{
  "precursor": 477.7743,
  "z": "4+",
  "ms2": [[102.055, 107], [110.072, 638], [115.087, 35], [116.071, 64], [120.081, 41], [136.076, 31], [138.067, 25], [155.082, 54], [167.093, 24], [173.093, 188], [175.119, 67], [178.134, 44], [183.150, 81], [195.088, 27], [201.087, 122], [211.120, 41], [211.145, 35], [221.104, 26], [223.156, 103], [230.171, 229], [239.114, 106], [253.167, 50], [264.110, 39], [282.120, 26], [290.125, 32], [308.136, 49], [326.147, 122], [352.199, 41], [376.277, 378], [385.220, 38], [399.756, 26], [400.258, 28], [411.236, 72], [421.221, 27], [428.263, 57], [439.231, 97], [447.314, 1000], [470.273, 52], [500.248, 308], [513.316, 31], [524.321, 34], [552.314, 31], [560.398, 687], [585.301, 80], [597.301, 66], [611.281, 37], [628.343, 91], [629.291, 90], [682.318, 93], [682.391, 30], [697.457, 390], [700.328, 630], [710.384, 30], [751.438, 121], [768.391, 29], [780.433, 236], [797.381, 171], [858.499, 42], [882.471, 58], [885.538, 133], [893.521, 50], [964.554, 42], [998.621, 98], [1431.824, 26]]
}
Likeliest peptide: AELRDDPIISTHLAK(tmt) (0.99)
PTMs: a TMT 6/10/11-plex tag on K15 | Chemical formula: C81[13C]4H143N22[15N]O26 | Monoisotopic mass: 1907.0679 Da | Error: +0.1 ppm | Organism: Homo sapiens | Order taken from the database: A1-E2, L3-R4
Interpreted peaks: {"E immonium": 102.055, "H immonium": 110.072, "a2": 173.093, "int PI-CO": 183.150, "b2": 201.087, "int TH-CO": 211.120, "int PI": 211.145, "int TH-H2O": 221.104, "tag ion": 230.171, "int TH": 239.114, "int STH-H2O": 308.136, "int STH": 326.147, "int THL": 352.199, "y1": 376.277, "int LRD": 385.220, "y5^2": 399.756, "int ISTH": 439.231, "y2": 447.314, "b4": 470.273, "int LRDD": 500.248, "y3": 560.398, "b5": 585.301, "b6-H2O": 682.318, "y4": 697.457, "b6": 700.328, "b7": 797.381, "y6": 885.538, "y7": 998.621}

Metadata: Taxonomy: Homo sapiens. Experimental condition: strain: iPSC line with NKX2-1 GFP and SFTPC tdTomato reporters; material: iPSC-derived alveolar epithelial type 2 cells; genotype: doxycycline-inducible KRAS G12D in AAVS1; extract: whole proteome; tmt mix: doxycycline vs vehicle. The proteins underwent trypsin digestion. The instrument in this experiment was Q Exactive HF-X. Note that fragments of known charge are reported as if singly charged.